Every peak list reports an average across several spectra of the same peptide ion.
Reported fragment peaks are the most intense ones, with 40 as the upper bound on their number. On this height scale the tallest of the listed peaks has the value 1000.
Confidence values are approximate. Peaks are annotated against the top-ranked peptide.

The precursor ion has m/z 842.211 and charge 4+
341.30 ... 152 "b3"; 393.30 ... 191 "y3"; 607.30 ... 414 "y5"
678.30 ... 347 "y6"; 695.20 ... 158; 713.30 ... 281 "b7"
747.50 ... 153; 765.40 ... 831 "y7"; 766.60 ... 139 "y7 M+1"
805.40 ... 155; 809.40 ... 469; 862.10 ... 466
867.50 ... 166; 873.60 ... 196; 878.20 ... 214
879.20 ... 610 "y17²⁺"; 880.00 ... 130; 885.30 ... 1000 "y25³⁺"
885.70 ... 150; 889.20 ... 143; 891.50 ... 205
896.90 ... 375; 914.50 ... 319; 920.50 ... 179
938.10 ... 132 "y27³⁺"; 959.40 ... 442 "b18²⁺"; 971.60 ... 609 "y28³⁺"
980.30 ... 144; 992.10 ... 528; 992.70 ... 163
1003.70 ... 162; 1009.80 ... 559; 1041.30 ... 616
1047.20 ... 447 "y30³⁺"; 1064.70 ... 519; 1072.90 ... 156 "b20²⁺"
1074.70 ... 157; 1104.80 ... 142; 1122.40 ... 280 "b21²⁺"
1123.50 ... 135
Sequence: NILITSALPYVNNVPHLGNIVGSTLSADVFAR
Certainty: 90%
Calculated monoisotopic mass: 3364.8143 Da
Explained intensity: 48%
Backbone bonds with an ion: 13 of 31
From protein: Probable methionine--tRNA ligase, cytoplasmic (rar1, Q9UUF2)
Protein's organism: Schizosaccharomyces pombe

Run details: The origin of the sample is Schizosaccharomyces pombe. Dissociation method: CID. MS2 resolution: low (0.5 m/z tolerance).